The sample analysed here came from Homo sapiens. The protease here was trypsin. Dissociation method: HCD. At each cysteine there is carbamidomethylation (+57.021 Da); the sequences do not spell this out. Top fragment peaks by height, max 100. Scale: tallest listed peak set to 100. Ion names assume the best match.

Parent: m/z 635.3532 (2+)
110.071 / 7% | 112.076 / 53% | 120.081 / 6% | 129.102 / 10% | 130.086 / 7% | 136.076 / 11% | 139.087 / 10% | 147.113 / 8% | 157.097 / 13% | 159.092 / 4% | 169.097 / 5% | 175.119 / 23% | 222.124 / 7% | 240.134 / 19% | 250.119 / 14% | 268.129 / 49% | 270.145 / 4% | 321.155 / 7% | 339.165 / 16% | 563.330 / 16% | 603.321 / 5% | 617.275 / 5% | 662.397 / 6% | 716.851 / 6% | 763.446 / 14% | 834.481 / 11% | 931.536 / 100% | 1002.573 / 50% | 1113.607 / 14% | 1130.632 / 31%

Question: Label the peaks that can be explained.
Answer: 175.119 y1 +R | 563.330 y5 | 662.397 y6 +V | 763.446 y7 +T | 834.481 y8 +A | 931.536 y9 +P | 1002.573 y10 +A | 1130.632 y11 +Q | 268.129 b2 +[+42.0106]-PQ | 339.165 b3 +A | 1113.607 y11-NH3 | 250.119 b2-H2O | 321.155 b3-H2O | 112.076 a1 | 240.134 a2 | 129.102 internal VG-CO | 157.097 internal VG | 169.097 internal AP | 270.145 internal PAT | 120.081 imm F

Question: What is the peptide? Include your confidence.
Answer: [+42.0106]-PQAPATVGLAFR [99%]

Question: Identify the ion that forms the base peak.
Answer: m/z 931.536 is y9: the last 9 residues (PATVGLAFR), charge 1+.